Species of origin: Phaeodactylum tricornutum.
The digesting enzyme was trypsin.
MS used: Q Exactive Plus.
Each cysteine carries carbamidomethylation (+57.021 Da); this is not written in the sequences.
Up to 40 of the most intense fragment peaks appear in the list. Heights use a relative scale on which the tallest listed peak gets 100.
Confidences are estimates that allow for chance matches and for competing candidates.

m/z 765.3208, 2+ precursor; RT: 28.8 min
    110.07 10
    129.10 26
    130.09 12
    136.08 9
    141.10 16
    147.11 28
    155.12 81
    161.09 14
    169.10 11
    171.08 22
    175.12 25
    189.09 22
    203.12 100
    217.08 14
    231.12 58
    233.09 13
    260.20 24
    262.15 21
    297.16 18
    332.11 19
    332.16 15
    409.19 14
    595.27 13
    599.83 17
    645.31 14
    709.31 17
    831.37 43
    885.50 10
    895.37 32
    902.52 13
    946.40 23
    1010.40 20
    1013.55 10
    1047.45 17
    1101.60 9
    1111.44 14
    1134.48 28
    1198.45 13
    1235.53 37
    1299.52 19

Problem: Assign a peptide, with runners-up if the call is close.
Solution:
#1 VMTSTDGENWM[+15.9949]SR (prob. 0.99)

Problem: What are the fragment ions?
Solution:
175.12 → y1+
203.12 → a2+
231.12 → b2+
262.15 → y2+
332.16 → b3+
409.19 → y3+
595.27 → y4+
645.31 → y5-CH4SO+
709.31 → y5+
831.37 → y7-CH4SO+
895.37 → y7+
946.40 → y8-CH4SO+
1010.40 → y8+
1047.45 → y9-CH4SO+
1111.44 → y9+
1134.48 → y10-CH4SO+
1235.53 → y11-CH4SO+
1299.52 → y11+

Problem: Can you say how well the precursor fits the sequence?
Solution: The m/z calculates to 765.3216, so the error is -1.0 ppm.

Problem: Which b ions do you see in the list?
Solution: b2 and b3.

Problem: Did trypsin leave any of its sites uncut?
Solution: Count: 0.